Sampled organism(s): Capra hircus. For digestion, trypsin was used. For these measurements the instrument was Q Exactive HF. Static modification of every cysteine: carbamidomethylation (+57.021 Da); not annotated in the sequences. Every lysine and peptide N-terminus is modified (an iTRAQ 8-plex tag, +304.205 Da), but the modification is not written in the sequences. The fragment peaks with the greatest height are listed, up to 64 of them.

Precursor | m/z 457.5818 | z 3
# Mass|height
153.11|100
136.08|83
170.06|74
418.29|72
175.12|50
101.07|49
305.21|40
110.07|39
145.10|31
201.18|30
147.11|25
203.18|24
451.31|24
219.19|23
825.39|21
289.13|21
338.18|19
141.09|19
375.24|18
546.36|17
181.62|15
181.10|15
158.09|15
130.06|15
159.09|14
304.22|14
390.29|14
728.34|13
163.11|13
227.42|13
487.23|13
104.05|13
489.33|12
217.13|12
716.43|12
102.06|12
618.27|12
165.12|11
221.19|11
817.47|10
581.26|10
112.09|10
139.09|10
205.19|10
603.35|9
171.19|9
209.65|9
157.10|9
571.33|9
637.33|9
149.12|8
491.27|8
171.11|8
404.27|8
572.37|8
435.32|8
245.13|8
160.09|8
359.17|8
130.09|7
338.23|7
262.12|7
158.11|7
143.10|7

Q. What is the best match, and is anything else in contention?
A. LQPFNEYR
Estimated probability: 99%

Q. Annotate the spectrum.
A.
y1: 175.12
y2: 338.18
y4: 581.26
y5: 728.34
y6: 825.39
b1: 418.29
b2: 546.36
y1-NH3: 158.09
int(PFN): 359.17
int(QPFN): 487.23
imm Q: 101.07
imm E: 102.06
imm R-NH3: 112.09
imm Y: 136.08

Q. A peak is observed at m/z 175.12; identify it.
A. The ion y1 gives the peak at m/z 175.12; it corresponds to the last residue (R), charge 1+.

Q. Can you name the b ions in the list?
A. b1 and b2.